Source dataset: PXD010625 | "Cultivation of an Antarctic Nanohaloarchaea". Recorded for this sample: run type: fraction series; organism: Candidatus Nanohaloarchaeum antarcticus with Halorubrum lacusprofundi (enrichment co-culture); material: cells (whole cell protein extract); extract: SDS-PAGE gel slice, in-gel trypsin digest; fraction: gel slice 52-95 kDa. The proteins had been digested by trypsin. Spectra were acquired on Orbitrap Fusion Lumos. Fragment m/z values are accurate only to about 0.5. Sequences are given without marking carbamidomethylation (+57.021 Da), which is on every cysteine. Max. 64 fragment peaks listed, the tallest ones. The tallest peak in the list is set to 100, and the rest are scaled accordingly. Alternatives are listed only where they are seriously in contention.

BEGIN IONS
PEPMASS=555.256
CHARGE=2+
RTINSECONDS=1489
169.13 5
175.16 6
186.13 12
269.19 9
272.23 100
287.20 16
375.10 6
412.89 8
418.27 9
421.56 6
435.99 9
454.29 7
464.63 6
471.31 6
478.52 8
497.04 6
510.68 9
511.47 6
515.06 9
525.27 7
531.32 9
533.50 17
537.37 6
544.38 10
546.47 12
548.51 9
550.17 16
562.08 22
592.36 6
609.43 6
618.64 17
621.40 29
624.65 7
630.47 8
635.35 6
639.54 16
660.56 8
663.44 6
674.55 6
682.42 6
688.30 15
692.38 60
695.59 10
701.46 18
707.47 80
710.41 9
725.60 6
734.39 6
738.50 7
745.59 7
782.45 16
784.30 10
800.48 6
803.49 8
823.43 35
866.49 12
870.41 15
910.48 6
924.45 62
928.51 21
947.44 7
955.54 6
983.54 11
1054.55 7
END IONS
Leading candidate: GQTMAAYDPR
Reliability: secure
Modified residues: none
Elemental formula: C46H72N14O16S
Measured neutral mass: 1108.497 Da
Residues whose order the peaks leave open: G1-Q2, Y7-D8
Ions assigned: 169.13 [b2-NH3+], 175.16 [y1+], 186.13 [b2+], 269.19 [b3-H2O+], 272.23 [y2+], 287.20 [b3+], 418.27 [b4+], 471.31 [b5-H2O+], 546.47 [precursor-H2O++], 550.17 [y4+], 621.40 [y5+], 692.38 [y6+], 823.43 [y7+], 924.45 [y8+]